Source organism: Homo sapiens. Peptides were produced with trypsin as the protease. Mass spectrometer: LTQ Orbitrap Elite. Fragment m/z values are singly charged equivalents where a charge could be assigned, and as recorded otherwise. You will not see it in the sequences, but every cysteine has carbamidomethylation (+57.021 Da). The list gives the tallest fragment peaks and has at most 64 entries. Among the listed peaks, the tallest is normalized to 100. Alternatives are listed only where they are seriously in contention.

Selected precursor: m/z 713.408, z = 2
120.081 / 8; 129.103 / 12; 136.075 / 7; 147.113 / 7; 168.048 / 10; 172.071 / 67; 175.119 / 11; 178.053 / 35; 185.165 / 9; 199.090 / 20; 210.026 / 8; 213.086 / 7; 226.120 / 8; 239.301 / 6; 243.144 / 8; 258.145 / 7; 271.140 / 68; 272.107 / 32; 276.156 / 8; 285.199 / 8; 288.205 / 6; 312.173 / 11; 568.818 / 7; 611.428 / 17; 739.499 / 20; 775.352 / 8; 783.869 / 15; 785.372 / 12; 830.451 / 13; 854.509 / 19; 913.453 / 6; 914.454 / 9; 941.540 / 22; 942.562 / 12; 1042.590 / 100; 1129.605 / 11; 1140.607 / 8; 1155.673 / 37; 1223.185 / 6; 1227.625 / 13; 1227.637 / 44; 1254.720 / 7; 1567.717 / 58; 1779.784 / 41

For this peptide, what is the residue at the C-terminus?
Arginine (R).

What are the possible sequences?
GNVITSDQPILLR
Match probability: 99%

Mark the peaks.
b2 = 172.071, y1 = 175.119, int(QP) = 226.120, a3 = 243.144, b3 = 271.140, y2 = 288.205, y5 = 611.428, y7 = 854.509, y8 = 941.540, y9 = 1042.590, y10 = 1155.673

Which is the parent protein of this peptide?
Polymerase delta-interacting protein 3 (POLDIP3, Q9BY77), residues 352 to 364.

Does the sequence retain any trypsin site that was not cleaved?
Zero missed sites.

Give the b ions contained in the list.
b2 and b3.